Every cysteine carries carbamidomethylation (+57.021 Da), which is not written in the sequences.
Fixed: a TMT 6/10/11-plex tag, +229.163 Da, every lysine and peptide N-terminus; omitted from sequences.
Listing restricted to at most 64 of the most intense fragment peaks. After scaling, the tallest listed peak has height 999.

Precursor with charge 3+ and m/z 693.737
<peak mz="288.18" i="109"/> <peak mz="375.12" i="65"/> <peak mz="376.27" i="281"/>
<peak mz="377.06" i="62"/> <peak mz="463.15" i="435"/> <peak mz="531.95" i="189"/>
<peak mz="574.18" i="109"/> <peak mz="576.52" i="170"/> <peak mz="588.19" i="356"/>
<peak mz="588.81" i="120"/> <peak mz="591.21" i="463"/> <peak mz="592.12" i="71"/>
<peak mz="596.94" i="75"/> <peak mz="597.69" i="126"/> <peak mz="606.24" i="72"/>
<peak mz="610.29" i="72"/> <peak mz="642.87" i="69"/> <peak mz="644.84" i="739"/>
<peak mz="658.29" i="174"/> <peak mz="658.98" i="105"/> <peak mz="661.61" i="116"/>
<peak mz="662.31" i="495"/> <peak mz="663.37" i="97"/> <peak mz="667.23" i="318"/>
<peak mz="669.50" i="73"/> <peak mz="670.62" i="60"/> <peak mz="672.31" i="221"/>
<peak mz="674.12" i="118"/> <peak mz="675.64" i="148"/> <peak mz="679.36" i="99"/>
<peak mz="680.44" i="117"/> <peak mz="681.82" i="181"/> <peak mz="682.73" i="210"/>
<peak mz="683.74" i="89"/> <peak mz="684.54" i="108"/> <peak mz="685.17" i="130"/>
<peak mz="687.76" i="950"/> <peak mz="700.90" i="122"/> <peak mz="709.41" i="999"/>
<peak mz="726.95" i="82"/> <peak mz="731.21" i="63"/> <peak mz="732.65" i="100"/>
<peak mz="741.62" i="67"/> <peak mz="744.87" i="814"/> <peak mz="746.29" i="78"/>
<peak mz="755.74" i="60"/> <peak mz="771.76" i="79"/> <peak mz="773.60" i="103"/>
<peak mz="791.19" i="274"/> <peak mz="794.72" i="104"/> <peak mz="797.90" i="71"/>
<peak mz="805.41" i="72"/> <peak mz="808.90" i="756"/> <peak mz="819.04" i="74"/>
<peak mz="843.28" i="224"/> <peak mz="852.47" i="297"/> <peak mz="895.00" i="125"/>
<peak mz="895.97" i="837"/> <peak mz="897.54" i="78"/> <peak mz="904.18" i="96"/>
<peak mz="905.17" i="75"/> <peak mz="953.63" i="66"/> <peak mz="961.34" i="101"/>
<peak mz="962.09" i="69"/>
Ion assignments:
| m/z | ion |
|---|---|
| 375.12 | b4(2+) |
| 376.27 | y1 |
| 463.15 | y2 |
| 531.95 | b7(2+) |
| 574.18 | y3-17 or y8(2+) |
| 588.19 | b8(2+) |
| 591.21 | y3 |
| 592.12 | y3 iso1 |
| 644.84 | b9(2+) |
| 662.31 | y4 |
| 663.37 | y4 iso1 |
| 687.76 | precursor-18(3+) |
| 709.41 | b10(2+) |
| 731.21 | b4-18 |
| 744.87 | b11(2+) |
| 791.19 | y5 |
| 808.90 | b12(2+) |
| 852.47 | b13(2+) |
Possible peptides:
- HRPEALELLEAQSK	secure, 99%
Formula: C86[13C]8H157N23[15N]2O27
Explained intensity: 56%
Backbone bonds with an ion: 8 of 13
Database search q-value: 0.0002
Measured neutral mass: 2078.189 Da
Residues whose order the peaks leave open: H1-E4, A5-E7

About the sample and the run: Organism: Mus musculus. The enzyme used for digestion was trypsin. The fragments were produced by CID. MS2 resolution: low (0.5 m/z tolerance).